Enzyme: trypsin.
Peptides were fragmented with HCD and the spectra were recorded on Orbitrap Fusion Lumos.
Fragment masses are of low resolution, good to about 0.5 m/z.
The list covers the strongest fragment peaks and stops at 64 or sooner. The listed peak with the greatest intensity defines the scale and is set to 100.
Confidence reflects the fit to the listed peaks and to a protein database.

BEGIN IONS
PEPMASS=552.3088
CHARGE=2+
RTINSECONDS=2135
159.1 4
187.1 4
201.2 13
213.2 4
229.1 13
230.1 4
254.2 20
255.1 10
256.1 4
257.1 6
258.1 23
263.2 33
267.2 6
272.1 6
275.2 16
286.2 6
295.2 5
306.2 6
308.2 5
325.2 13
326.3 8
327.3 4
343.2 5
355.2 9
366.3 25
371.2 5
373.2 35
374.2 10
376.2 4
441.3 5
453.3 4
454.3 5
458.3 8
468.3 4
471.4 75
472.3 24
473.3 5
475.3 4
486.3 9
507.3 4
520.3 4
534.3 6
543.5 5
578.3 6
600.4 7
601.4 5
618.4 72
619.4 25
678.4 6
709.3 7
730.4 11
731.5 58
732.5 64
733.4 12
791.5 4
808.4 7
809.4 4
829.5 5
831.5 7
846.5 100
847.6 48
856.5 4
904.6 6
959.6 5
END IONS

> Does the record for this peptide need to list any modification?
None to report.

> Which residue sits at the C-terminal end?
Lysine [K].

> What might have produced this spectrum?
SGIDIFPVQK
Conf.: 99%
Also possible: none close

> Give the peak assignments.
mz,ion
257.1,y2-H2O
258.1,b3
275.2,y2
355.2,b4-H2O
366.3,y6(2+)
373.2,b4
453.3,y4-H2O
454.3,y4-NH3
458.3,a5
468.3,b5-H2O
471.4,y4
472.3,y4 13C
486.3,b5
600.4,y5-H2O
618.4,y5
619.4,y5 13C
730.4,b7
731.5,y6
846.5,y7
847.6,y7 13C
959.6,y8

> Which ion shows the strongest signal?
The ion at m/z 846.5 is y7, corresponding to the last 7 residues (DIFPVQK), charge 1+.